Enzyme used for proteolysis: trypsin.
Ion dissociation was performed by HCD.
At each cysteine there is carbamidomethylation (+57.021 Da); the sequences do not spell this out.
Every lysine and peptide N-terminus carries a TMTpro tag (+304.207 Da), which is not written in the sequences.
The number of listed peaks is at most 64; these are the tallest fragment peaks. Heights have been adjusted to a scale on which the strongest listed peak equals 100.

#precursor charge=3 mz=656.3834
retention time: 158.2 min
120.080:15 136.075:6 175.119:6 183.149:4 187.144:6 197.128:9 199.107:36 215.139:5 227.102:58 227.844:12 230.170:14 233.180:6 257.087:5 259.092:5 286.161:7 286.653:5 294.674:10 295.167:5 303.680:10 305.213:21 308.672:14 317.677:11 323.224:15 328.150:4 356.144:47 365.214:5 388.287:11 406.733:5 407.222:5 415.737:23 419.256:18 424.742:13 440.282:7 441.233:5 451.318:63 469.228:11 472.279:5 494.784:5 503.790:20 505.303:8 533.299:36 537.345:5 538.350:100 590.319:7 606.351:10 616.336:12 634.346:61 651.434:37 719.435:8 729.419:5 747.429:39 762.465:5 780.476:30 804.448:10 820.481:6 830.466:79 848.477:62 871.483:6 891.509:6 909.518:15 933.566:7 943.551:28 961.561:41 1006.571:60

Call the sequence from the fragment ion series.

With m/z 656.3834 and charge 3+, the precursor has a neutral mass of 1966.128 Da.

Stepping through the y ions from the C-terminus, beginning from water plus a proton (19.018):
y1 451.318: +432.300 = K(+304.21)
y2 538.350: +87.032 = S
y3 651.434: +113.084 = L/I
y4 780.476: +129.042 = E
y5 909.518: +129.042 = E
y6 1006.571: +97.053 = P
Intact peptide (MH+) less the final y ion: 960.56 = an unresolved gap

b ladder (N-terminus first), start = proton (1.007):
b1 419.256: +418.249 = N with the terminal +304.21
b2 533.299: +114.043 = N
b3 634.346: +101.047 = T
b4 747.429: +113.083 = L/I
b5 848.477: +101.048 = T
b6 961.561: +113.084 = L/I

The matched peptide reads NNTLTLPEELSK and has a calculated mass of 1966.123 Da. The ladders do not distinguish L from I.

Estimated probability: 99%
Assignments: y2 (538.350); b5-H2O (830.466); y1 (451.318); b5 (848.477); b3 (634.346); y6 (1006.571); internal PE (227.102); internal PEE (356.144); b6 (961.561); b4 (747.429); y3 (651.434); internal PE-CO (199.107); b2 (533.299); y4 (780.476); b6-H2O (943.551); tag ion (305.213); y6 2+ (503.790); b1 (419.256); y5 (909.518); b3-H2O (616.336); internal LPEE (469.228); a3 (606.351); internal TL-H2O (197.128); a4 (719.435); a2 (505.303); a6 (933.566); internal TL-CO (187.144); a5 (820.481); y5-H2O (891.509); internal EE (259.092); y4-H2O (762.465); internal TLPE (441.233); y6-H2O 2+ (494.784); b4-H2O (729.419); internal TL (215.139)